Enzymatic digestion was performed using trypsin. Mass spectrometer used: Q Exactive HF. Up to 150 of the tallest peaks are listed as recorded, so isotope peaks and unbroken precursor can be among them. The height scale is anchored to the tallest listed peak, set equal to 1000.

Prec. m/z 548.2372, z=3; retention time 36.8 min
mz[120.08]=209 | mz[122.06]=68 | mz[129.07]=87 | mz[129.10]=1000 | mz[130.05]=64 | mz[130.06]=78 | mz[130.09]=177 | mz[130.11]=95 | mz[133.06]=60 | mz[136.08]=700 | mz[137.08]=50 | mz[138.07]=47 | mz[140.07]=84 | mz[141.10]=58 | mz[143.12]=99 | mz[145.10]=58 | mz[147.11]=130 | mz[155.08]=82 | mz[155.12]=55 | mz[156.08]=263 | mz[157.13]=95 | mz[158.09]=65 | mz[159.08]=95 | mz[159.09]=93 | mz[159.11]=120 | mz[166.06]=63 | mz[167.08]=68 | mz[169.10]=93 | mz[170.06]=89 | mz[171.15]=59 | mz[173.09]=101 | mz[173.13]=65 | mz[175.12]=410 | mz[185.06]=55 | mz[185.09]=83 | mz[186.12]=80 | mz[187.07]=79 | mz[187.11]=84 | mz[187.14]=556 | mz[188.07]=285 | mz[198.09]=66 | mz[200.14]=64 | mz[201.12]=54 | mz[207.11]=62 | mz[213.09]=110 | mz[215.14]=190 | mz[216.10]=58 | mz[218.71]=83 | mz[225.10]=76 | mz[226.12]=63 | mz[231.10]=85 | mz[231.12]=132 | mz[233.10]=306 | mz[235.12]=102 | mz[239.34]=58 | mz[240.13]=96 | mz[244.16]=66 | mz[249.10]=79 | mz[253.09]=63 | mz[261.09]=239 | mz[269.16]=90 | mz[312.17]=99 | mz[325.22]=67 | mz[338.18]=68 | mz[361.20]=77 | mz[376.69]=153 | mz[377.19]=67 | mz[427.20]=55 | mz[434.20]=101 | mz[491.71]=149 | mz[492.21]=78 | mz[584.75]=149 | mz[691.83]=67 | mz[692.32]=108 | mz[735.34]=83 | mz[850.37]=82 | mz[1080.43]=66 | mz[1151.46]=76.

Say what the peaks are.
y1 +R: 175.12
y2 +Y: 338.18
y4++ +ER: 312.17
y5++ +E: 376.69
y6++ +D: 434.20
y7++ +D: 491.71
y9++ +AD: 584.75
b2 +ME: 261.09
y1-NH3: 158.09
y5-NH3: 735.34
y6-NH3: 850.37
y8-NH3: 1080.43
y9-NH3: 1151.46
a2: 233.10
imm. Y: 136.08
imm. Y 13C: 137.08
y5++ 13C: 377.19
y7++ 13C: 492.21

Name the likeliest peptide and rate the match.
- METLADDDEERYR (0.99)

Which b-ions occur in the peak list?
b2.